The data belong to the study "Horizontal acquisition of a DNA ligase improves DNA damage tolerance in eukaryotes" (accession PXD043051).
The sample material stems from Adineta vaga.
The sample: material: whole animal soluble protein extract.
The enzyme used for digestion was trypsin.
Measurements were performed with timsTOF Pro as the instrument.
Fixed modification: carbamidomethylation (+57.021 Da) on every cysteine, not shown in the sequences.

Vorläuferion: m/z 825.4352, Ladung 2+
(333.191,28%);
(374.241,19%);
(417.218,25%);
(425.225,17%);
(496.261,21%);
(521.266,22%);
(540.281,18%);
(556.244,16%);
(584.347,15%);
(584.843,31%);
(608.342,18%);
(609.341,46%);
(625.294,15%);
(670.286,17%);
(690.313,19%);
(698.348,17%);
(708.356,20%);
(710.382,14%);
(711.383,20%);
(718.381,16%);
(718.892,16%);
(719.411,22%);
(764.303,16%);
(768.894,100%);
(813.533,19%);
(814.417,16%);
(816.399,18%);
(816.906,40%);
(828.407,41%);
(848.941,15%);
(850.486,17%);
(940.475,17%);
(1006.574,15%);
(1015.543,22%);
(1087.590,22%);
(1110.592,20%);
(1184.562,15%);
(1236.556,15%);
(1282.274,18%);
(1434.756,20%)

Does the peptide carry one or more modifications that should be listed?
No reportable modification.

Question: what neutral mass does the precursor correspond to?
By the relation M = (m/z − 1.00728) × 2, M is 1648.856 Da.

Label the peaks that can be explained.
333.191 = y2, 496.261 = y3, 540.281 = b5, 609.341 = y4, 698.348 = b7, 710.382 = y5, 768.894 = y13++, 816.906 = prec-NH3++, 940.475 = b9, 1110.592 = y9

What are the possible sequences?
LSPNQSAELTIYWK
Conf.: 0.99